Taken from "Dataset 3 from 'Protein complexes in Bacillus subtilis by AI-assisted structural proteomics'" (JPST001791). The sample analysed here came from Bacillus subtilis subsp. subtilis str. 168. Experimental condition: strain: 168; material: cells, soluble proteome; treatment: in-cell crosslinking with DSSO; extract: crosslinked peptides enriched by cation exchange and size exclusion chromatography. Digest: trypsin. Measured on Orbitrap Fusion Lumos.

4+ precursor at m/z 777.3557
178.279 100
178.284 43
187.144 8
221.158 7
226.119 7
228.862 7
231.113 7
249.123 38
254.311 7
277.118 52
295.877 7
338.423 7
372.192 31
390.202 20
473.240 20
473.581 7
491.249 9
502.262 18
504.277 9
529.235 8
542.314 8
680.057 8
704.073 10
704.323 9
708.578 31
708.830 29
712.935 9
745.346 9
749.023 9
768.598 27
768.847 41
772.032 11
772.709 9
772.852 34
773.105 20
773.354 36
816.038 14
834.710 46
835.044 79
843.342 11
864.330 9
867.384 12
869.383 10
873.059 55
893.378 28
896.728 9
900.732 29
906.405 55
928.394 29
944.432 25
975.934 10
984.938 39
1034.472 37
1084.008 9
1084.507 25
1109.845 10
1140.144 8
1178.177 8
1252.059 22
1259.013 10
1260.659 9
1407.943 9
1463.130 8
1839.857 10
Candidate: EFITNGDYVVLAVDSHDEGDQYHPETR (0.90)
Modified residues: none; Molecular formula: C135H196N36O49; Theoretical neutral mass: 3105.3952 Da; Error: -0.5 ppm; Backbone bonds with an ion: 10 of 26; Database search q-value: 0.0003; Source protein: Uncharacterized isochorismatase family protein PncA (pncA, O32091); Protein positions: 40-66; Organism: Bacillus subtilis; Measured neutral mass: 3105.394 Da; Order not fixed by the main ion series: E1-F2, G6-Y8, A12-V13, D14-H23, P24-R27
Matched peaks:
178.279 100 (unknown)
178.284 43 (unknown)
187.144 8 (unknown)
221.158 7 (unknown)
226.119 7 (unknown)
228.862 7 (unknown)
231.113 7 (unknown)
249.123 38 (a2)
254.311 7 (unknown)
277.118 52 (b2)
295.877 7 (unknown)
338.423 7 (unknown)
372.192 31 (b3-H2O)
390.202 20 (b3)
473.240 20 (b4-H2O)
473.581 7 (unknown)
491.249 9 (b4)
502.262 18 (y4)
504.277 9 (unknown)
529.235 8 (unknown)
542.314 8 (unknown)
680.057 8 (y24++++)
704.073 10 (unknown)
704.323 9 (unknown)
708.578 31 (unknown)
708.830 29 (unknown)
712.935 9 (unknown)
745.346 9 (unknown)
749.023 9 (unknown)
768.598 27 (unknown)
768.847 41 (unknown)
772.032 11 (unknown)
772.709 9 (unknown)
772.852 34 (parent-H2O++++)
773.105 20 (parent-NH3++++)
773.354 36 (parent-NH3++++ isotope)
816.038 14 (unknown)
834.710 46 (y22+++)
835.044 79 (y22+++ isotope)
843.342 11 (y14++)
864.330 9 (unknown)
867.384 12 (unknown)
869.383 10 (unknown)
873.059 55 (unknown)
893.378 28 (unknown)
896.728 9 (unknown)
900.732 29 (unknown)
906.405 55 (y24+++)
928.394 29 (y16++)
944.432 25 (unknown)
975.934 10 (y17-H2O++)
984.938 39 (y17++)
1034.472 37 (y18++)
1084.008 9 (y19++)
1084.507 25 (unknown)
1109.845 10 (unknown)
1140.144 8 (unknown)
1178.177 8 (unknown)
1252.059 22 (unknown)
1259.013 10 (unknown)
1260.659 9 (unknown)
1407.943 9 (unknown)
1463.130 8 (unknown)
1839.857 10 (unknown)